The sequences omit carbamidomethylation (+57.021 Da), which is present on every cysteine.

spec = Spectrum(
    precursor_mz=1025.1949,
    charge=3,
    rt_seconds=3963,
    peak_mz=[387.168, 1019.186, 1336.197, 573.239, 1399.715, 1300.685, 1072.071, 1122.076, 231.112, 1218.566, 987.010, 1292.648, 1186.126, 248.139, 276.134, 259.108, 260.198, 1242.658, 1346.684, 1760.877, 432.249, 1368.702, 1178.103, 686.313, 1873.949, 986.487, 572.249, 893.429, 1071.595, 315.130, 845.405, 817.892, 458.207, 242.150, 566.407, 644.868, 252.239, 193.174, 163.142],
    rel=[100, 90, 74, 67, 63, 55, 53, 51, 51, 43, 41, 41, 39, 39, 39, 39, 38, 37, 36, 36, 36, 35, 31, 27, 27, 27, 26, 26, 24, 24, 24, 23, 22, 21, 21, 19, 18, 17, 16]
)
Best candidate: QFQADLQTAVVIANDIKSEAQEEIGDLK
Match confidence: 90%
Not ruled out: none found
Elemental formula: C133H217N35O48
Calculated monoisotopic mass: 3072.5615 Da
Matched intensity: 62%
Bonds covered: 9 of 27
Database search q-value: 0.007
Protein match: Cytospin-A (SPECC1L, Q69YQ0)
Protein's organism: Homo sapiens
Precursor neutral mass: 3072.563 Da
Order not fixed by the main ion series: Q1-F2, Q3-D5, T8-I16, S18-A20, Q21-I24, G25-D26, L27-K28
Ions assigned:
ion	m/z
y2 +LK	260.198
y4 +GD	432.249
y11	1218.566
y12 +K	1346.684
y21^2+	1122.076
y22^2+ +Q	1186.126
y23^2+ +L	1242.658
y26^2+ +QAD	1399.715
b2 +QF	276.134
b20^2+	1072.071
b2-17	259.108
b3-17	387.168
b4-17	458.207
b5-18	572.249
b5-17	573.239
b6-17	686.313
b13-17	1368.702
a2	248.139
prec-18^3+	1019.186
int(LQ)	242.150
int(QAD)	315.130

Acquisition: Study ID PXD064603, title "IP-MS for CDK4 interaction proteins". Species sampled: Homo sapiens. Sample conditions: strain: HEK-293T; material: cells; genotype: Flag empty vector; treatment: anti-Flag immunoprecipitation; time: 48 h after transfection; extract: Flag M2-agarose pull-down, SDS-PAGE. Enzymatic digestion was performed using trypsin. MS instrument: Orbitrap Fusion Lumos | fragmentation: HCD.